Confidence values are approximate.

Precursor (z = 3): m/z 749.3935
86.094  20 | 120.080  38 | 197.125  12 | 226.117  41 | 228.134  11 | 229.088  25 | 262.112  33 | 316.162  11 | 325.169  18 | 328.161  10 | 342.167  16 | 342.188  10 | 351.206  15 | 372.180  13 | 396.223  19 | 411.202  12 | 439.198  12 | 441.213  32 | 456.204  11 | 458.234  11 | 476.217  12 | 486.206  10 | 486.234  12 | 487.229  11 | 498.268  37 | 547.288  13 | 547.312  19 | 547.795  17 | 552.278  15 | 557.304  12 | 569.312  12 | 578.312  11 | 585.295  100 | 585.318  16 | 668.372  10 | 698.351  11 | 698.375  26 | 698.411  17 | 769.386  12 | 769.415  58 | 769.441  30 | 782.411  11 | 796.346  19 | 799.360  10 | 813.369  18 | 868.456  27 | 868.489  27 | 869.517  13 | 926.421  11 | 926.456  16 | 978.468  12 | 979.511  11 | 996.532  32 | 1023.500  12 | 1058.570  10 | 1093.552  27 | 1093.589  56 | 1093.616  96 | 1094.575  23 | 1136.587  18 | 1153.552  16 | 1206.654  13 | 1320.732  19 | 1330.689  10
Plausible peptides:
1) [Gln->pyro-Glu]-QIFNVNNLNLPQVALSFGFK	almost certain, 99%
PTMs: cyclisation to pyroglutamate on the N-terminus
Calculated monoisotopic mass: 2245.1895 Da
Matched intensity: 54%
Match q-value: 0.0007
Source protein: ATP-dependent RNA helicase DDX18 (DDX18, Q9NVP1)
Precursor neutral mass: 2245.159 Da
Stretches of unproven order: Q1-N4, N9-L10, L15-S16, G18-K20
Assigned peaks:
86.094	imm. L/I
120.080	imm. F
197.125	a2
226.117	PQ internal
228.134	NL internal
328.161	NVN internal
351.206	y3
396.223	PQVA internal
439.198	SFGF internal
458.234	a4
486.234	b4
498.268	y4
547.312	y10++
557.304	a5
585.295	b5
698.375	y6
769.415	y7
796.346	b7-NH3
813.369	b7
868.489	y8
926.456	b8
979.511	y9-NH3
996.532	y9
1023.500	b9-NH3
1093.616	y10
1136.587	b10-NH3
1320.732	y12

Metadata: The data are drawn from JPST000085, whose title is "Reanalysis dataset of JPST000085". Organism(s): Homo sapiens. The sample: strain: 585A1 induced pluripotent stem cell line; material: cells. Protease: trypsin. Measured on TripleTOF 5600.